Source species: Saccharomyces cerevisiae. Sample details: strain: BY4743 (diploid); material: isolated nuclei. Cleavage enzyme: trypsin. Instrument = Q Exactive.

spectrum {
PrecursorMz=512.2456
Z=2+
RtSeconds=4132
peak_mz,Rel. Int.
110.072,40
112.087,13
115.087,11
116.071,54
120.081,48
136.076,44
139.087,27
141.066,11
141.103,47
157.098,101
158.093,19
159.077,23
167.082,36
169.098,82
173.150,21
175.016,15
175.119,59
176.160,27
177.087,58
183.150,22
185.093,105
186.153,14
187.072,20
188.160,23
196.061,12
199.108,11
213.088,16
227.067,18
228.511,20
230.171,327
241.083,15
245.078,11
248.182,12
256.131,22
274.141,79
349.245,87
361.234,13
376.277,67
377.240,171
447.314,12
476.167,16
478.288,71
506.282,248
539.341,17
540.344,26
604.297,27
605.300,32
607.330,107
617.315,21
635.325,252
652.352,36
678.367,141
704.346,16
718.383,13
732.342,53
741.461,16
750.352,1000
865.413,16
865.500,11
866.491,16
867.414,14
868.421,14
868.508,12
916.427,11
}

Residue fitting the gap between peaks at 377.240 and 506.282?
The spacing of 129.042 matches glutamate (E), whose residue mass is 129.043.

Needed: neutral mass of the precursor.
1022.477 Da = 2 × (m/z − 1.00728).

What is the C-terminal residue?
A (alanine).

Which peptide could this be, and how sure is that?
1. [TMT6plex]-FEEDPSA | good

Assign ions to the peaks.
| m/z | ion |
|---|---|
| 750.35 | b4 |
| 230.17 | intact tag |
| 635.33 | b3 |
| 506.28 | b2 |
| 377.24 | b1 |
| 607.33 | a3 |
| 185.09 | internal-PS |
| 157.10 | internal-PS-CO |
| 349.25 | a1 |
| 274.14 | y3 |
| 478.29 | a2 |
| 177.09 | y2 |
| 732.34 | b4-H2O |
| 120.08 | Imm-F |
| 167.08 | internal-PS-H2O |
| 159.08 | y2-H2O |
| 256.13 | y3-H2O |
| 617.32 | b3-H2O |
| 227.07 | internal-ED-H2O |
| 213.09 | internal-DP |
| 916.43 | b6-H2O |
| 245.08 | internal-ED |

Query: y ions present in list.
y2 and y3.

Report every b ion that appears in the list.
b1, b2, b3 and b4.